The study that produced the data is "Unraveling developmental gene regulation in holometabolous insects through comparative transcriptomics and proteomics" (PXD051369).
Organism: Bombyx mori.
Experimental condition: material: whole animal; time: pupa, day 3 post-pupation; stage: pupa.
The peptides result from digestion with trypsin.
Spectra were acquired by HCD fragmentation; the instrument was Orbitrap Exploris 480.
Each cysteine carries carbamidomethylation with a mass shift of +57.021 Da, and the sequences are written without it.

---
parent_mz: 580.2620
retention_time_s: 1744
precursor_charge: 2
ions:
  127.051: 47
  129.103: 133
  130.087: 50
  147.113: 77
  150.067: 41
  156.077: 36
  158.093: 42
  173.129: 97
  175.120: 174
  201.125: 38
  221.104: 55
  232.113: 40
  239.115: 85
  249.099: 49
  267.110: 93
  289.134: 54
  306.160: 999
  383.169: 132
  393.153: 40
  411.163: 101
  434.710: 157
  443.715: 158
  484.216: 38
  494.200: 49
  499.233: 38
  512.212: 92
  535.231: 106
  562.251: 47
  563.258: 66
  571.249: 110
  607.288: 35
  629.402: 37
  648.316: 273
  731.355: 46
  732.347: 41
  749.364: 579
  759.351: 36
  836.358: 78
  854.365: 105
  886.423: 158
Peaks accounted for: 175.120: y_1, 306.160: y_2, 535.231: y_4, 648.316: y_5, 749.364: y_6, 886.423: y_7, 443.715: y_7²⁺, 411.163: b_4, 512.212: b_5, 854.365: b_8, 158.093: y_1-NH3, 289.134: y_2-NH3, 731.355: y_6-H2O, 434.710: y_7-H2O²⁺, 499.233: y_8-H2O²⁺, 127.051: b_2-H2O, 393.153: b_4-H2O, 494.200: b_5-H2O, 607.288: b_6-H2O, 836.358: b_8-H2O, 383.169: a_4, 484.216: a_5, 221.104: int(HT-H2O), 239.115: int(HT), 249.099: int(EH-H2O), 267.110: int(EH)
Sequences that fit:
  GSEHTLNDMR (prob. 99%)
PTMs: none
Theoretical neutral mass: 1158.5088 Da
Precursor error: +0.6 ppm
Intensity explained: 82%
From protein: Alpha-carbonic anhydrase domain-containing protein (101738069, A0A8R2AKQ6)
Location: 131-140
Taxon: Bombyx mori